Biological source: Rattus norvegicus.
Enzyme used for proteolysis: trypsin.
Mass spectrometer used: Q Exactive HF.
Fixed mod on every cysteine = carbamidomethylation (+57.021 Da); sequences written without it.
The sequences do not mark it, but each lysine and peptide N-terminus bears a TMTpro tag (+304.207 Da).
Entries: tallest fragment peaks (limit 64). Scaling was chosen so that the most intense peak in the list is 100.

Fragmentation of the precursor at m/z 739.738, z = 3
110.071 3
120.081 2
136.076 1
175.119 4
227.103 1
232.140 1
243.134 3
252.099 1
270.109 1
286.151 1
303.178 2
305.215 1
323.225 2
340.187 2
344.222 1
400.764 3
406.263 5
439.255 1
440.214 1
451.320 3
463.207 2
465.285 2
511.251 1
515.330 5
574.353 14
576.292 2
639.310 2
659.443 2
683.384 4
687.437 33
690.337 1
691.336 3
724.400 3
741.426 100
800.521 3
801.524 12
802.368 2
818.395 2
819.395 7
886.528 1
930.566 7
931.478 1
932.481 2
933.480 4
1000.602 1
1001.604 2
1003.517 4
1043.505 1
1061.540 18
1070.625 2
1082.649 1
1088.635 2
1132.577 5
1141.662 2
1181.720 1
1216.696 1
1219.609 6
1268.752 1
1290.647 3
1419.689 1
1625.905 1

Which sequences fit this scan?
TPAILEASAGAIQNLCAGR - very strong

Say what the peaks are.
[(175.12, "y1"), (232.14, "y2"), (303.18, "y3"), (463.21, "y4"), (576.29, "y5"), (690.34, "y6"), (818.40, "y7"), (931.48, "y8"), (406.26, "b1"), (574.35, "b3"), (687.44, "b4"), (800.52, "b5"), (1000.60, "b7"), (286.15, "y3-NH3"), (659.44, "a4"), (305.22, "tag ion")]

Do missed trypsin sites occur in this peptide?
Missed cleavages: none.

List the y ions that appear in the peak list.
y1, y2, y3, y4, y5, y6, y7 and y8.